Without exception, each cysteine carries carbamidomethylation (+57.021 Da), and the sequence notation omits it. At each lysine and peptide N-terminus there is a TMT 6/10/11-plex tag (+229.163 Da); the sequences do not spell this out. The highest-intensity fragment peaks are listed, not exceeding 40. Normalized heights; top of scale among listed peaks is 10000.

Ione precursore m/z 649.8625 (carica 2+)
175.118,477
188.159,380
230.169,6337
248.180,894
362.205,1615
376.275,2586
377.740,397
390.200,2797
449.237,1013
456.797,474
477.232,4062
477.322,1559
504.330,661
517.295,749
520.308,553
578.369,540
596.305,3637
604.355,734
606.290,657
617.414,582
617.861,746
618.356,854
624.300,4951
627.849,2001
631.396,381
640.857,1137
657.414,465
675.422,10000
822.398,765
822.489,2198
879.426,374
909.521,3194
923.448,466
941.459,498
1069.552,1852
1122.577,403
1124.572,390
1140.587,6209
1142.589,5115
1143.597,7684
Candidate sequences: {"CSFPTTK": "99%"}
Molecular formula: C52[13C]8H97N11[15N]2O16S
Theoretical neutral mass: 1297.7106 Da
Precursor mass error: -0.1 ppm
Cleavages seen: 6 of 6
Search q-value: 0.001
Termini: one end was not made by the enzyme
Fragment matches: 230.169 = tag ion | 362.205 = a1 | 376.275 = y1 | 390.200 = b1 | 449.237 = a2 | 477.232 = b2 | 477.322 = y2 | 578.369 = y3 | 596.305 = a3 | 606.290 = b3-H2O | 624.300 = b3 | 640.857 = prec-H2O++ | 657.414 = y4-H2O | 675.422 = y4 | 822.398 = b5 | 822.489 = y5 | 909.521 = y6 | 923.448 = b6

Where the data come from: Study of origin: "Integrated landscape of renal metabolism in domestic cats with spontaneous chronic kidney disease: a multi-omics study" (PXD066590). Origin (species): Felis catus. The sample: material: kidney cortex. Peptides were generated by digestion with trypsin. The instrument was Orbitrap Fusion Lumos.